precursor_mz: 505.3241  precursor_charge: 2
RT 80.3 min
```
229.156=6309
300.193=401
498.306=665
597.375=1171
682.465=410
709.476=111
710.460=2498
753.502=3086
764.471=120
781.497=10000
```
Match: VELRVLALP
Assignment confidence: 0.80
Also possible: anything else (confidence 0.20)
Fragment matches: 229.156 (y2), 300.193 (y3), 498.306 (b4), 597.375 (b5), 710.460 (b6), 781.497 (b7), 764.471 (b7-NH3), 682.465 (a6), 753.502 (a7)

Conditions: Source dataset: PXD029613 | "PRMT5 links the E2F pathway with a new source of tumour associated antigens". Species: Homo sapiens. Recorded for this sample: strain: HCT116; material: colon cancer cells. Sample preparation did not include digestion with a protease. Measurements were performed with Orbitrap Fusion Lumos as the instrument.